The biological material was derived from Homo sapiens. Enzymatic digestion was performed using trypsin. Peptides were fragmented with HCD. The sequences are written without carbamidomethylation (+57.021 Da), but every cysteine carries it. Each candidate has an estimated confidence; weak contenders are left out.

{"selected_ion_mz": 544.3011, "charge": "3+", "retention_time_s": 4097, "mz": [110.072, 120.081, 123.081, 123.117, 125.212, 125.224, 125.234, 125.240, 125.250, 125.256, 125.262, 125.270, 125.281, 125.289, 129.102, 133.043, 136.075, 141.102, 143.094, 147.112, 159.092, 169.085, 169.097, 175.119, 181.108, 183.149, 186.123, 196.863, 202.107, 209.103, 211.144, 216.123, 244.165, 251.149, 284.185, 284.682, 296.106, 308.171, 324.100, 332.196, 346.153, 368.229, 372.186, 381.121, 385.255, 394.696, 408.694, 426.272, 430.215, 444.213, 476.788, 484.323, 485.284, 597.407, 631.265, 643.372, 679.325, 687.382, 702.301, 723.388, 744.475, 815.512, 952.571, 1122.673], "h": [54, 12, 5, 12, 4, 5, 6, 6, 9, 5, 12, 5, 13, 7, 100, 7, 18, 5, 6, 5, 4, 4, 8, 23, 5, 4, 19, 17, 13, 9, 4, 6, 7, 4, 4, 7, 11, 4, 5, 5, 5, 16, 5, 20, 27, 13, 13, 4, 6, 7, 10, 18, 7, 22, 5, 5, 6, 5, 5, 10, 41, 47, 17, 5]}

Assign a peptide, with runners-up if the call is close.
GKCYGLHAFIVPIR - 0.99

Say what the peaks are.
immonium H (110.072), immonium F (120.081), immonium C(cam) (133.043), immonium Y (136.075), b2-NH3 (169.097), y1 (175.119), int. HA-CO (181.108), int. PI-CO (183.149), b2 (186.123), int. HA (209.103), int. PI (211.144), int. LH (251.149), int. CY-CO (296.106), int. GLH (308.171), int. CY (324.100), int. AFI (332.196), b3 (346.153), y3-NH3 (368.229), int. CYG (381.121), y3 (385.255), b7++ (408.694), b8++ (444.213), y8++ (476.788), y4 (484.323), y5 (597.407), y11++ (643.372), b6 (679.325), y12++ (723.388), y6 (744.475), y7 (815.512), y8 (952.571), y10 (1122.673)

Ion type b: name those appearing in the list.
b2, b3, b6, b7 and b8.

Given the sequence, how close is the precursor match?
A theoretical m/z of 544.3011 puts the error at +0.1 ppm.

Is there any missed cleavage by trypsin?
missed=1; after K2.